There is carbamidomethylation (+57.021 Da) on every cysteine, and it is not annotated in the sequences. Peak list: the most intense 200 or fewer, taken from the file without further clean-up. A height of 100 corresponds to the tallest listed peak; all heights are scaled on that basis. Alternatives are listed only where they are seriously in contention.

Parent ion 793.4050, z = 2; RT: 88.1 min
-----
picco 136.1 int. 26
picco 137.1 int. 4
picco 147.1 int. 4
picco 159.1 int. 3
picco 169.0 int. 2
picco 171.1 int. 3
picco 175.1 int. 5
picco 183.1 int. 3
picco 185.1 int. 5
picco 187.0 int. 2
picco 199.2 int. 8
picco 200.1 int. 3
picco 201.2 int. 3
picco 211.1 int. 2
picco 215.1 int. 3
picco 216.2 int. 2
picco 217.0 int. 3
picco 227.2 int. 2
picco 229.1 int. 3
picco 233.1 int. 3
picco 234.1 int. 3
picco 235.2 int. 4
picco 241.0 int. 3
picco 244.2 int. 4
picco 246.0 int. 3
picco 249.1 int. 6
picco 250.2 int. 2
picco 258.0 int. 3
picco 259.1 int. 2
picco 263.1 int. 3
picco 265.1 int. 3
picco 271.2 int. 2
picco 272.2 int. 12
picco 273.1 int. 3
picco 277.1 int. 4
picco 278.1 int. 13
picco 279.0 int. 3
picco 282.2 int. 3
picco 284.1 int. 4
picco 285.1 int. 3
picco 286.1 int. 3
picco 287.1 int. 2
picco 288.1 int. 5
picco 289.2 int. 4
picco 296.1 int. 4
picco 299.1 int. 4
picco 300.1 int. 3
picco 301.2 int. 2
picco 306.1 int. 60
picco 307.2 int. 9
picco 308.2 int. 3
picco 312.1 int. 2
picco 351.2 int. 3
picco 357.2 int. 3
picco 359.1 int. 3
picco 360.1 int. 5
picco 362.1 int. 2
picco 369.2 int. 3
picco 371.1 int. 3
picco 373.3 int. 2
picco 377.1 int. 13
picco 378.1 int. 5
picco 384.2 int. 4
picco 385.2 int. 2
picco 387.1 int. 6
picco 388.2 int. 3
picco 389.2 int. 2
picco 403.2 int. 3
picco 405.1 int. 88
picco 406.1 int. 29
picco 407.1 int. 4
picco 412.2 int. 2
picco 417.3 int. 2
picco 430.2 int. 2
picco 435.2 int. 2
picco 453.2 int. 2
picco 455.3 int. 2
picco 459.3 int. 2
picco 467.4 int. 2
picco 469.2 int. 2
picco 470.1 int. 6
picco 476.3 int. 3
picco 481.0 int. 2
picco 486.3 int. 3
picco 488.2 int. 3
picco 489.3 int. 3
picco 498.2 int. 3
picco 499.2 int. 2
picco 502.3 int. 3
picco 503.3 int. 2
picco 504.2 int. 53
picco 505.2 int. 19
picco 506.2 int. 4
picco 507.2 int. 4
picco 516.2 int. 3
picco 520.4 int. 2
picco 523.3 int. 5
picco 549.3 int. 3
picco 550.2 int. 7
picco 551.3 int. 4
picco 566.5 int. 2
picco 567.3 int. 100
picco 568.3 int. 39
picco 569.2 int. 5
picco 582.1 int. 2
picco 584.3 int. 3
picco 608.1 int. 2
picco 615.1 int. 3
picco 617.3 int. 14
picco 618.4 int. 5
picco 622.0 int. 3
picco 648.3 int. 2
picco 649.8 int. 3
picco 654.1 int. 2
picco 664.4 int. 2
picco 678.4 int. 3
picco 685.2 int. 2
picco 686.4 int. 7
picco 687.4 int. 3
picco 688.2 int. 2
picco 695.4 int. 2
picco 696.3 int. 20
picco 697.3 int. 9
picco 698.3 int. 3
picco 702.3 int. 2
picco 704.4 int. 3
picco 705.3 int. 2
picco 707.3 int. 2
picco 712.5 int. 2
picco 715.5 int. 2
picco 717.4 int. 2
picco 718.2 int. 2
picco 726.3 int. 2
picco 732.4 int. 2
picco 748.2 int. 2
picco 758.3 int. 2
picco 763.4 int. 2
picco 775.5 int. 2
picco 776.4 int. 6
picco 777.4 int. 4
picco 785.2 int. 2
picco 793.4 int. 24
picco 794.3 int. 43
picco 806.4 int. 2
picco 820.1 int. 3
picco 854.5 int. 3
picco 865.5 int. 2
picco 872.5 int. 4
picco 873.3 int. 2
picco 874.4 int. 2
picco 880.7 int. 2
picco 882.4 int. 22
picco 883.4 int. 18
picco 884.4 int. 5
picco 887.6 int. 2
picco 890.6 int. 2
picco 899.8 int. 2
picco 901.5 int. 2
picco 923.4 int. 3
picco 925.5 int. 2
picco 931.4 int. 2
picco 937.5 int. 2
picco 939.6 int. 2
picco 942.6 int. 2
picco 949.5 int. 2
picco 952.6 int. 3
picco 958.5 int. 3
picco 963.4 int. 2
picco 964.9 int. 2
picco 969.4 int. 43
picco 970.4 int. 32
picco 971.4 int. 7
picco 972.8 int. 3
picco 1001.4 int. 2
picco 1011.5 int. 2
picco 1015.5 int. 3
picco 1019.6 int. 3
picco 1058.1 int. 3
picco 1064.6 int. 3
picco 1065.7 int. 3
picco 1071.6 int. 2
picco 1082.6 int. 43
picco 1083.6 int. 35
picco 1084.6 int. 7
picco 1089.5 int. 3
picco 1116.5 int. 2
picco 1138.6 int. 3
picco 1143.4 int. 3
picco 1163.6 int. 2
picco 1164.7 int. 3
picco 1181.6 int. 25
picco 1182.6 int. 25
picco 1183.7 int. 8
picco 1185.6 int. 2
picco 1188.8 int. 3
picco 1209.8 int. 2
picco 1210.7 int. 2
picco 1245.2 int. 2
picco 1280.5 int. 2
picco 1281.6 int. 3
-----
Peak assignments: 136.1: Imm-Y; 159.1: Imm-W; 175.1: y1; 272.2: y2; 278.1: a2; 306.1: b2; 373.3: y3; 377.1: a3; 387.1: b3-H2O; 405.1: b3; 406.1: b3 13C; 504.2: b4; 505.2: b4 13C; 567.3: y5; 568.3: y5 13C; 617.3: b5; 618.4: b5 13C; 686.4: b6-H2O; 687.4: b6-H2O 13C; 696.3: y6; 697.3: y6 13C; 704.4: b6; 882.4: y7; 969.4: y8; 970.4: y8 13C; 1001.4: b8-H2O; 1082.6: y9; 1083.6: y9 13C; 1116.5: b9; 1163.6: y10-H2O; 1181.6: y10
Candidates: {"(+27.99)-NYVVLSWEPPTPR": "85%"}
Mods: formylation on the N-terminus
Intensity explained: 55%
Backbone bonds with an ion: 11 of 12
Stretches of unproven order: N1-Y2

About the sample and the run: Taxon: Homo sapiens. Conditions of this sample: material: skeletal muscle biopsy; clinical group: healthy (no neuromuscular disorder); extract: whole tissue protein lysate, tryptic digest. Digestion: trypsin. Data were collected with HCD fragmentation on Orbitrap Fusion Lumos. MS2 resolution: low (0.5 m/z tolerance).